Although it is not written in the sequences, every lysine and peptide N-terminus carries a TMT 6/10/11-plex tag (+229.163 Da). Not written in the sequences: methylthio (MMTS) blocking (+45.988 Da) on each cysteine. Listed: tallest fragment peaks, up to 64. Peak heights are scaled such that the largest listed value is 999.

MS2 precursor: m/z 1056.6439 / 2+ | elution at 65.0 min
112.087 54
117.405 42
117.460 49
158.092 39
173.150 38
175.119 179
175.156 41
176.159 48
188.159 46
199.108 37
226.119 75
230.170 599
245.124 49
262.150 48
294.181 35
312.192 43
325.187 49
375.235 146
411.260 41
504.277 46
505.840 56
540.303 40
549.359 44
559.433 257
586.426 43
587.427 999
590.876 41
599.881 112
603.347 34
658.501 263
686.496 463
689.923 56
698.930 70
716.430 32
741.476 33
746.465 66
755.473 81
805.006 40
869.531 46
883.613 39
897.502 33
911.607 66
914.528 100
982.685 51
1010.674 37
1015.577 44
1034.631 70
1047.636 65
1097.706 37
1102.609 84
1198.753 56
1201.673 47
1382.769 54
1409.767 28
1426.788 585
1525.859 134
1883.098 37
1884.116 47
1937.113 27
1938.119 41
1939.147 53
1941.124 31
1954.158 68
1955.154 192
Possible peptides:
1. KVPQVSTPTLVEISR	99%
Modifications: only the fixed ones | Chemical formula: C89[13C]8H168N22[15N]2O27 | Precursor error: +0.6 ppm | Protein's organism: Oryctolagus cuniculus | Neutral mass: 2111.273 Da | Stretches of unproven order: P3-Q4, P8-T9
Assignments: y1 = 175.119 | y2 = 262.150 | y3 = 375.235 | y4 = 504.277 | y5 = 603.347 | y6 = 716.430 | y8 = 914.528 | y9 = 1015.577 | y10 = 1102.609 | y11 = 1201.673 | y13 = 1426.788 | y14 = 1525.859 | b1 = 587.427 | b2 = 686.496 | b4 = 911.607 | b5 = 1010.674 | b6 = 1097.706 | b7 = 1198.753 | b7²⁺ = 599.881 | b9²⁺ = 698.930 | b10²⁺ = 755.473 | b11²⁺ = 805.006 | b12²⁺ = 869.531 | y1-NH3 = 158.092 | y2-NH3 = 245.124 | y8-NH3 = 897.502 | y13-NH3 = 1409.767 | b7-H2O²⁺ = 590.876 | b9-H2O²⁺ = 689.923 | b10-H2O²⁺ = 746.465 | a1 = 559.433 | a2 = 658.501 | a4 = 883.613 | a5 = 982.685 | prec-H2O²⁺ = 1047.636 | TP internal = 199.108 | PQ internal = 226.119 | PTL-H2O internal = 294.181 | PTL internal = 312.192 | VPQ internal = 325.187 | PTLV internal = 411.260 | PTLVE internal = 540.303 | imm R-NH3 = 112.087 | whole tag = 230.170

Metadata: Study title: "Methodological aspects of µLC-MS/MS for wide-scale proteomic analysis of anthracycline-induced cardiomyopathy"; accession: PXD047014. This sample is of Oryctolagus cuniculus origin. Conditions of this sample: strain: New Zealand White; material: left ventricular myocardium; tmt channels: daunorubicin-treated and saline control, 3 animals each. The protein sample was treated with trypsin for digestion. Setup: Q Exactive, HCD.